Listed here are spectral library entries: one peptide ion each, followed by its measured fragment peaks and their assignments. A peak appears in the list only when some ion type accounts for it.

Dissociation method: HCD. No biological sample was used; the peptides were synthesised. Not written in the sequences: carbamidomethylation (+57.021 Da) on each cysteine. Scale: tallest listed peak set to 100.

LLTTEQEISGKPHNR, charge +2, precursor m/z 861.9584
523.27;100% [y4]
795.42;63% [y7]
908.50;41% [y8]
1037.55;40% [y9]
748.88;30% [y13++]
1165.62;25% [y10]
199.18;22% [a2]
708.39;21% [y6]
1294.65;21% [y11]
1395.70;18% [y12]
227.17;16% [b2]
1496.76;16% [y13]
815.41;14% [b7]
445.23;11% [internal LTTE]
1148.58;11% [y10-NH3]
698.35;10% [y12++]
328.22;9% [b3]
258.11;9% [internal EQ]
853.45;9% [parent-NH3++]
Confidence: firm

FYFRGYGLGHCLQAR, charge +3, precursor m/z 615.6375
647.33;100% [y5]
110.07;85% [immonium H]
120.08;53% [immonium F]
487.30;41% [y4]
1061.52;38% [b9]
136.08;32% [immonium Y]
175.12;23% [y1]
891.41;23% [b7]
392.70;22% [y6++]
283.14;22% [a2]
841.41;22% [y7]
1033.52;21% [a9]
976.50;20% [a8]
374.21;16% [y3]
784.39;14% [y6]
849.42;13% [y14++]
767.89;13% [y13++]
167.09;12% [internal GH-CO]
195.09;11% [internal GH]
246.13;9% [internal CL-CO]
402.18;9% [internal CLQ]
630.30;8% [y5-NH3]
246.16;8% [y2]
1004.50;8% [b8]
863.42;7% [a7]
158.09;7% [y1-NH3]
357.19;7% [y3-NH3]
421.21;6% [y7++]
311.14;6% [b2]
274.12;6% [internal CL]
298.10;5% [internal HC]
133.04;5% [immonium C(cam)]
599.79;5% [b10++]
242.15;4% [internal LQ]
685.84;4% [y12-NH3++]
112.09;4% [immonium R-NH3]
1011.52;4% [y9]
679.81;3% [b11++]
355.12;3% [internal GHC]
229.13;3% [y2-NH3]
759.38;3% [y13-NH3++]
Confidence: firm